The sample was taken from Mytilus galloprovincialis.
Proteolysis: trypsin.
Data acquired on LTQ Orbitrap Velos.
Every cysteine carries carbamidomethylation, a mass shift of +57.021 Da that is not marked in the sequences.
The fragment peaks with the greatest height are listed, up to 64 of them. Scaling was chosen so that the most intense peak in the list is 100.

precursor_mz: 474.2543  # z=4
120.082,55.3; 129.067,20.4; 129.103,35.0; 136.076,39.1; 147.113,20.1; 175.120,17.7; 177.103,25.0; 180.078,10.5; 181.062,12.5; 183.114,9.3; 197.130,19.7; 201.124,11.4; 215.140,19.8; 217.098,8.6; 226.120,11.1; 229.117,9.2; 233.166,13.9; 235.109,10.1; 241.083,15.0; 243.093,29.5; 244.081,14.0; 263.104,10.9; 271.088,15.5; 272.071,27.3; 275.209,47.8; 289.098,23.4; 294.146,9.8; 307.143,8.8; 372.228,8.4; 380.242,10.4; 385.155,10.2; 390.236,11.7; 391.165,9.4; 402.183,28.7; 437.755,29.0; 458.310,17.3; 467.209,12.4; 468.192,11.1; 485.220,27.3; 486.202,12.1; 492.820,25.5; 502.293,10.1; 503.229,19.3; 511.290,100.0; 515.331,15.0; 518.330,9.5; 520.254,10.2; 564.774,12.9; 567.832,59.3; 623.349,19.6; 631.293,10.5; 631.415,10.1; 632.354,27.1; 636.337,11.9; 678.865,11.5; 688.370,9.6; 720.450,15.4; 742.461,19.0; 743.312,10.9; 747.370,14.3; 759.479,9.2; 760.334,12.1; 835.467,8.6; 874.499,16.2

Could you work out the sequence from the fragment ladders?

In neutral form, the 4+ precursor at m/z 474.2543 has a mass of 1892.988 Da.

The y ladder begins at 19.018 (water plus a proton) and is read from the C-terminus:
y1 147.113: +128.095 = K
y2 275.209: +128.096 = K
y3 390.236: +115.027 = D
y4 518.330: +128.094 = K
y5 631.415: +113.085 = L/I
y6 759.479: +128.064 = Q
y7 874.499: +115.020 = D
What is left from the last y ion to MH+: 1019.50 = a gap that this step does not resolve

b series (read from the N-terminus; start 1.007, a proton):
b2 289.098: +288.091 = a gap that fits C(+57.02) + Q (order open)
b3 402.183: +113.085 = L/I
b4 503.229: +101.046 = T
b5 631.293: +128.064 = Q
b6 760.334: +129.041 = E

b 760.334 plus y 874.499 differs from the neutral mass plus two protons by 260.17 = a gap that fits F + L/I (order open)

So far the sequence reads <288.091>LTQE<260.17>DQLKDKK, with masses in place of the unread parts. L is written for L/I.

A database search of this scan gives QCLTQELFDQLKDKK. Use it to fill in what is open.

QC[Carbamidomethyl] accounts for the 288.091 gap (calc. 288.089).
LF accounts for the 260.17 gap (calc. 260.152).
The peptide's calculated mass is 1892.967 Da.

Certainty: very strong, 99%
Labelled peaks:
120.082 → imm(F)
129.103 → y1-H2O
147.113 → y1
197.130 → internal LT-H2O
215.140 → internal LT
235.109 → internal FD-CO
263.104 → internal FD
271.088 → b2-H2O
272.071 → b2-NH3
275.209 → y2
289.098 → b2
372.228 → y3-H2O
380.242 → y6²⁺
385.155 → b3-NH3
390.236 → y3
391.165 → internal FDQ
402.183 → b3
437.755 → y7²⁺
485.220 → b4-H2O
486.202 → b4-NH3
503.229 → b4
511.290 → y8²⁺
518.330 → y4
567.832 → y9²⁺
623.349 → y10-H2O²⁺
631.293 → b5
631.415 → y5
632.354 → y10²⁺
743.312 → b6-NH3
759.479 → y6
760.334 → b6
874.499 → y7